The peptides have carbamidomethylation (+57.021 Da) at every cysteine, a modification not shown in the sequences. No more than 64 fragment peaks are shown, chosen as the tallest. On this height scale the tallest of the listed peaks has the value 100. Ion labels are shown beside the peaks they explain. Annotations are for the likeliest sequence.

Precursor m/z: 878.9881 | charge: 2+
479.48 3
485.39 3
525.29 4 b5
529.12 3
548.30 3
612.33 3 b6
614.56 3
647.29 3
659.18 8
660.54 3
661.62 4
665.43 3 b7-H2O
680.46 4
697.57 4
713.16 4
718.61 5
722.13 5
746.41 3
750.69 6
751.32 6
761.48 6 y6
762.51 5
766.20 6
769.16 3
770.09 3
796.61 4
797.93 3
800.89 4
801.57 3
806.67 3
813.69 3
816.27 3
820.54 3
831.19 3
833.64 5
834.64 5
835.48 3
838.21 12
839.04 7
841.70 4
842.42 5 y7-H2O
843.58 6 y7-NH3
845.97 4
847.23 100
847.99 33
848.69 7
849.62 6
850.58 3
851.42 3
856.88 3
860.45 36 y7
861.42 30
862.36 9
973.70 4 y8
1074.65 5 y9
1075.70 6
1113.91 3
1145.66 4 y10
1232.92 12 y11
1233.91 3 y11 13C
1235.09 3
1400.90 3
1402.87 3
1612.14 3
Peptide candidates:
1) (+27.99)-QTGPISATLVM(+15.99)TRPIK (confidence 85%)
Formula: C76H133N21O24S; Theoretical neutral mass: 1755.9553 Da; Backbone bonds with an ion: 6 of 15; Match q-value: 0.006; Species: Homo sapiens; Precursor neutral mass: 1755.962 Da

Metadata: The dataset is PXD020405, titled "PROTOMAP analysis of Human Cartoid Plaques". organism=Homo sapiens. The sample: material: carotid atherosclerotic plaque tissue; clinical group: carotid atherosclerosis; method: SDS-PAGE in-gel tryptic digest, label-free LC-MS/MS; fraction: gel band 10. The proteins were cleaved with trypsin. Which fragmentation method? CID. Fragment tolerance: 0.5 m/z.